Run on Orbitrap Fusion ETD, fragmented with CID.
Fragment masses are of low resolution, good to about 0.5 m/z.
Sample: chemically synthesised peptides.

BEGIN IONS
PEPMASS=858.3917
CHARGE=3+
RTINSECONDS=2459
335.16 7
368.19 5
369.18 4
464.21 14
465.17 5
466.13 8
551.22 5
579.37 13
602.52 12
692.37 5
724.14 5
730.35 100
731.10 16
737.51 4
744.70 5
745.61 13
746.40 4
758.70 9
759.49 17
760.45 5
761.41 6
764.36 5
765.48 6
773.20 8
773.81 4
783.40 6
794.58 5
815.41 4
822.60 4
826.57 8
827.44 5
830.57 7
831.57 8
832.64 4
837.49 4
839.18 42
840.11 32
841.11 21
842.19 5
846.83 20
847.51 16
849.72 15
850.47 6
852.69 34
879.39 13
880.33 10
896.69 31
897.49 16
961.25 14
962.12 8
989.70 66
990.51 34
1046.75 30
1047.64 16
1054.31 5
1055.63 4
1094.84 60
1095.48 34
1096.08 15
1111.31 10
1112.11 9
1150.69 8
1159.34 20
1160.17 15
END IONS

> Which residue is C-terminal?
The residue is arginine (R).

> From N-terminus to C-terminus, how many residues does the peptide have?
Residues: 21.

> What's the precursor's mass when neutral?
Taking the proton mass 1.00728 off the m/z and then multiplying by 3 gives 2572.153 Da.

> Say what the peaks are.
730.35: y18+++, 989.70: y16++, 1094.84: y18++, 839.18: y13++, 852.69: parent-H2O+++, 896.69: y14++, 1159.34: y19++, 464.21: y3+, 961.25: y15++, 579.37: y4+, 879.39: b8-H2O+, 602.52: y9++, 1111.31: b19-H2O++, 466.13: b4-NH3+, 335.16: y2+, 765.48: b7-NH3+, 764.36: b7-H2O+, 368.19: b3-H2O+, 692.37: y5+, 465.17: y3+ isotope, 1055.63: b18++

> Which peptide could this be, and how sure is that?
QQEPLGEDC[+57.0215]PSELREIIDEC[+57.0215]R
Estimated probability: 0.99

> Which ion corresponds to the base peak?
m/z 730.35 corresponds to y18+++, i.e. the last 18 residues (PLGEDCPSELREIIDECR), charge 3+.